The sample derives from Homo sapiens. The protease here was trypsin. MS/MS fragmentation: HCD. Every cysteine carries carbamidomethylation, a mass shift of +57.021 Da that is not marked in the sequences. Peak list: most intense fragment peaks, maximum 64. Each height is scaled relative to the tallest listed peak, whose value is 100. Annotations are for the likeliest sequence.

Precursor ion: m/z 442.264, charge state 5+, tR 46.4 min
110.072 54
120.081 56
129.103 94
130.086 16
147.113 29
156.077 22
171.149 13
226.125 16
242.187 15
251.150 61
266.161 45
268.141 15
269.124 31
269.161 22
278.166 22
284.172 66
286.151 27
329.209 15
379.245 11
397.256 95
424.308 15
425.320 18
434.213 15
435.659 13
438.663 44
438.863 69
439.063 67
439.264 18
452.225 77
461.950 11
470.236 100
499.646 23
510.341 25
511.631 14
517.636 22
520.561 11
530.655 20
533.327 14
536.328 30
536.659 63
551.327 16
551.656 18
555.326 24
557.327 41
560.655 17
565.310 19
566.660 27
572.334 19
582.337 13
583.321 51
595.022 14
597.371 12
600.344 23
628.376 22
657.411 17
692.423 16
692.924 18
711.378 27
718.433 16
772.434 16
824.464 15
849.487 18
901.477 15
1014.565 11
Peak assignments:
- y1, 147.113
- y2, 284.172
- y3, 397.256
- y4, 510.341
- y5, 657.411
- y5++, 329.209
- y6, 772.434
- y7, 901.477
- y8, 1014.565
- y10++, 628.376
- y11++, 692.423
- y11+++, 461.950
- y12+++, 499.646
- b2, 286.151
- b4, 470.236
- b5, 583.321
- b6, 711.378
- b7, 824.464
- b9++, 533.327
- b10++, 597.371
- b12++, 718.433
- b13+++, 517.636
- b14++, 849.487
- b14+++, 566.660
- y1-H2O, 129.103
- y1-NH3, 130.086
- y2-H2O, 266.161
- y3-H2O, 379.245
- b2-H2O, 268.141
- b2-NH3, 269.124
- b4-H2O, 452.225
- b5-H2O, 565.310
- a5, 555.326
- precursor-H2O^5, 438.663
- precursor-NH3^5, 438.863
- internal IK, 242.187
- internal LH, 251.150
- immonium H, 110.072
- immonium F, 120.081
- precursor-NH3^5 iso1, 439.063
- precursor-NH3^5 iso2, 439.264
- y11++ iso1, 692.924
Assignment: ERPSLQIKLKIEDFILHK
Probability correct: 0.99
PTMs: none
Theoretical neutral mass: 2206.2838 Da
Share of listed intensity explained: 76%
Organism: Homo sapiens
Neutral mass: 2206.284 Da
Order taken from the database: E1-R2, P3-S4